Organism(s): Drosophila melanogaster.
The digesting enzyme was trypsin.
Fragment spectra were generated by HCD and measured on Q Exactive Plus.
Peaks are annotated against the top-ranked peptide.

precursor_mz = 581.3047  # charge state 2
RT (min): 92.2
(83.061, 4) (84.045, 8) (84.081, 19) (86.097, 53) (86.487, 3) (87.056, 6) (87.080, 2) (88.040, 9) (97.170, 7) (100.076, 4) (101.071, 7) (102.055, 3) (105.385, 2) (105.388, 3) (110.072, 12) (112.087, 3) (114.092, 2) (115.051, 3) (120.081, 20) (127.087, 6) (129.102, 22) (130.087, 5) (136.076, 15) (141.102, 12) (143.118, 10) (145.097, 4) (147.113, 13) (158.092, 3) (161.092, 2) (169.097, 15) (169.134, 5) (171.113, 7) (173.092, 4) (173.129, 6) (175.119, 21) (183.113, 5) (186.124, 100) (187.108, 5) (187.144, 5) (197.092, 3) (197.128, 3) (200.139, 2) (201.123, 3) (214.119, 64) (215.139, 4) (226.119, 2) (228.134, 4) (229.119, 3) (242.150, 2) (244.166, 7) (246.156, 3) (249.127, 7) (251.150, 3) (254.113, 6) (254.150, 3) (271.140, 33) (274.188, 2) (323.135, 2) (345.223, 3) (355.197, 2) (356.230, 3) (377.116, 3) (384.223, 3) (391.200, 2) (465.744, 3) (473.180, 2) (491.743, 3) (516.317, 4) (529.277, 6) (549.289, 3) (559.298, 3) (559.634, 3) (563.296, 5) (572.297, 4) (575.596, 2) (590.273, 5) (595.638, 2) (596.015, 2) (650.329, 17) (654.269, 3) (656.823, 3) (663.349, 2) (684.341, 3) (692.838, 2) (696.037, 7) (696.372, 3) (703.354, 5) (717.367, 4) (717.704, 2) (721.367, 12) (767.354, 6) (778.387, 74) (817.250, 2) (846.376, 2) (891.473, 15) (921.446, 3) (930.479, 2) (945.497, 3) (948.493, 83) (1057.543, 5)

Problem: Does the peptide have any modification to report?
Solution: No, nothing to report.

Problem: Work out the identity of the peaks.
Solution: 175.119 y(1) +R, 246.156 y(2) +A, 345.223 y(3) +V, 563.296 y(5) +SM, 650.329 y(6) +S, 721.367 y(7) +A, 778.387 y(8) +G, 891.473 y(9) +L, 948.493 y(10) +G, 214.119 b(2) +NV, 271.140 b(3) +G, 384.223 b(4) +L, 158.092 y(1)-NH3, 703.354 y(7)-H2O, 930.479 y(10)-H2O, 465.744 y(10)-H2O²⁺, 197.092 b(2)-NH3, 254.113 b(3)-NH3, 87.056 a(1), 186.124 a(2), 356.230 a(4), 572.297 precursor-H2O²⁺, 143.118 internal GL-CO, 171.113 internal GL, 228.134 internal GLG, 242.150 internal LGA, 86.097 immonium L/I, 112.087 immonium R-NH3

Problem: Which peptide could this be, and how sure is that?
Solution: NVGLGASSMVAR
Confidence: near certain, 99%

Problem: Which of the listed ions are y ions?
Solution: y1, y2, y3, y5, y6, y7, y8, y9 and y10.

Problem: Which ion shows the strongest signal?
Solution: m/z 186.124 is due to a(2), that is, the first 2 residues (NV), charge 1+, minus CO.

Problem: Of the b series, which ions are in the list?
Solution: b2, b3 and b4.